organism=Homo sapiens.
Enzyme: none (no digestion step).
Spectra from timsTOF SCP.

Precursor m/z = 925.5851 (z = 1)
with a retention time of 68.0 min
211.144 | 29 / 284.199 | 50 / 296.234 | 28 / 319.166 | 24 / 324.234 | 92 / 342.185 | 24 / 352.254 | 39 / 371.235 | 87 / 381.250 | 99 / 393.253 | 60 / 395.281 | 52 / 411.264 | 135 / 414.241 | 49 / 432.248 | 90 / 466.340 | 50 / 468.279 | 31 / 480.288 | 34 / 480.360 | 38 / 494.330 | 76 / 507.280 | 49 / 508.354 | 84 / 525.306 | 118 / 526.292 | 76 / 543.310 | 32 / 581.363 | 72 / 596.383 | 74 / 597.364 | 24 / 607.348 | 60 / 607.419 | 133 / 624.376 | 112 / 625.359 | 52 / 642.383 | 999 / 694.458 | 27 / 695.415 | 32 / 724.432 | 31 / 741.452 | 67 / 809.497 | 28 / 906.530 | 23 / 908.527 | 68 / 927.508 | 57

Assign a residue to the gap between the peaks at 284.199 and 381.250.
Peak-to-peak difference 97.051; matches proline (P), residue mass 97.053.

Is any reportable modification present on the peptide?
None to report.

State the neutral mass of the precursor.
Using (m/z − 1.00728) × 1, the mass is 924.578 Da.

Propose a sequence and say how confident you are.
1. ALVPLLSNV, probability 0.85
2. ALVPIIVNS, probability 0.15
The evidence is split between these peptides.

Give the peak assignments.
int. PL 211.144
b3+ 284.199
y3+ 319.166
int. PLL 324.234
b4+ 381.250
int. PLLS 411.264
y4-H2O+ 414.241
y4+ 432.248
a5+ 466.340
b5+ 494.330
int. PLLSN 525.306
b6+ 607.419
y6-H2O+ 624.376
y6-NH3+ 625.359
y6+ 642.383
b7+ 694.458
y7-NH3+ 724.432
y7+ 741.452
parent-NH3+ 908.527

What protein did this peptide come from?
Serine/threonine-protein phosphatase 6 regulatory ankyrin repeat subunit A (ANKRD28, O15084), residues 125 to 133.

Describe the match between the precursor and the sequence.
+14.5 ppm, based on a calculated m/z of 925.5717.